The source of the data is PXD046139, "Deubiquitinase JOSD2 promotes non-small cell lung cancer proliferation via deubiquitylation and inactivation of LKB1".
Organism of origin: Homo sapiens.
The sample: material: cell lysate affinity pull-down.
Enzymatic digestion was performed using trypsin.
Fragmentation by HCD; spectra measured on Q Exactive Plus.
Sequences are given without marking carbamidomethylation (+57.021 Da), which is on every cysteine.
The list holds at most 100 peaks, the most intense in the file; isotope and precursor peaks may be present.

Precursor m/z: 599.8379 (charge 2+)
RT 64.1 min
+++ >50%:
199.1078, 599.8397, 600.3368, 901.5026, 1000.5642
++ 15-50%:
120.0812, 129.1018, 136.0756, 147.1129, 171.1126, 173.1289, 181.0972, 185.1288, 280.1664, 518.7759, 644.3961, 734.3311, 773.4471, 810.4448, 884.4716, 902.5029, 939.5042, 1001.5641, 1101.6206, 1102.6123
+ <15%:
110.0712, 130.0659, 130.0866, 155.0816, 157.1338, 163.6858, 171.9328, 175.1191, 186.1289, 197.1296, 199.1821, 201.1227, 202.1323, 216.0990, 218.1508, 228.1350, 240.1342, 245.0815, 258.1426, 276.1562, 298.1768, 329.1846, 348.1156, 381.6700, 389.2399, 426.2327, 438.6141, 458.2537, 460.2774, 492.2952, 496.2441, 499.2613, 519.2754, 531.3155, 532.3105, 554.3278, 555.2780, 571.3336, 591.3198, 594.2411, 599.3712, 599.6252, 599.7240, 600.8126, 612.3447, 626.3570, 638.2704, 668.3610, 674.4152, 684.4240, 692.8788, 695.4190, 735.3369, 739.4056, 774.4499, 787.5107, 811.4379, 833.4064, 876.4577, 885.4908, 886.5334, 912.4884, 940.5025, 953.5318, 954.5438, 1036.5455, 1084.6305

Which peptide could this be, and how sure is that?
{"PTVQELAALEK": "99%"}

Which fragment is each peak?
129.10 y1-H2O; 130.09 y1-NH3; 147.11 y1; 157.13 internal LA-CO; 171.11 a2; 173.13 internal TV-CO; 181.10 b2-H2O; 185.13 internal LA; 199.11 b2; 201.12 internal TV; 228.14 internal VQ; 258.14 y2-H2O; 276.16 y2; 280.17 b3-H2O; 298.18 b3; 329.18 internal TVQ; 389.24 y3; 426.23 b4; 460.28 y4; 531.32 y5; 555.28 b5; 591.32 precursor-NH3++; 599.84 precursor++; 600.34 precursor++ 13C; 644.40 y6; 668.36 b6; 739.41 b7; 773.45 y7; 774.45 y7 13C; 810.44 b8; 884.47 y8-NH3; 901.50 y8; 902.50 y8 13C; 1000.56 y9; 1001.56 y9 13C; 1101.62 y10

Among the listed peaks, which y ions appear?
y1, y2, y3, y4, y5, y6, y7, y8, y9 and y10.